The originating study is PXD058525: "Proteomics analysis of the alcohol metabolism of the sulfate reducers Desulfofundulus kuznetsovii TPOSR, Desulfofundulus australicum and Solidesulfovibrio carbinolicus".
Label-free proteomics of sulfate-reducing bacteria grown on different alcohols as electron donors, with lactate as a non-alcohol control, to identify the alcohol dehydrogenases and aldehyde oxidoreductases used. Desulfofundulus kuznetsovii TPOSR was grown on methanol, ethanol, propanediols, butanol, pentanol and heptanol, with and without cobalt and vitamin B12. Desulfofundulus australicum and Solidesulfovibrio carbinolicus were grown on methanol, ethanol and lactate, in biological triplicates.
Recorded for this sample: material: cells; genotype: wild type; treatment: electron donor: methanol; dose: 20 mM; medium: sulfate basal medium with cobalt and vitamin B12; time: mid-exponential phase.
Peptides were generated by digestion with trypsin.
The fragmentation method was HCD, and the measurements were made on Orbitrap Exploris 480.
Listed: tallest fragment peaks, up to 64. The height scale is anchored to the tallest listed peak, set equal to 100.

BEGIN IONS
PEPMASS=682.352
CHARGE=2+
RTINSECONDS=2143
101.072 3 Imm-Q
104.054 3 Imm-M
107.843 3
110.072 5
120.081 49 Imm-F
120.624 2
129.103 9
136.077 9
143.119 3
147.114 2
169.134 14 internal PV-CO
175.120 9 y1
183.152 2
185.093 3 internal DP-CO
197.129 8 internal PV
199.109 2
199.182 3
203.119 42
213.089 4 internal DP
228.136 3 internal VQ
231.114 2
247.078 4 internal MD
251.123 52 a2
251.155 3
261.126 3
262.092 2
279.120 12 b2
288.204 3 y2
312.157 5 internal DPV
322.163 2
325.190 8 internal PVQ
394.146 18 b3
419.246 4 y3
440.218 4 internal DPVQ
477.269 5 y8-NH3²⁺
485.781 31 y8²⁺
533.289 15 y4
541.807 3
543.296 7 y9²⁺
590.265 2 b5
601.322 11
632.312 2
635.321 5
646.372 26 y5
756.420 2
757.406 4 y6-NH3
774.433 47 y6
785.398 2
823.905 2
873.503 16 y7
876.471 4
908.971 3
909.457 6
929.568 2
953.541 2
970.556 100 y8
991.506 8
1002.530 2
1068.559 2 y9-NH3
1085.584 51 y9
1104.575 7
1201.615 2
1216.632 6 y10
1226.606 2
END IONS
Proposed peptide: FMDPVQLNMIR [99%]
Modified residues: none
Elemental formula: C60H98N16O16S2
Intensity explained: 76%
Bond coverage: 10 of 10
From protein: Glycolate oxidase (SAMN02745218_00504, A0A1M4ULP1)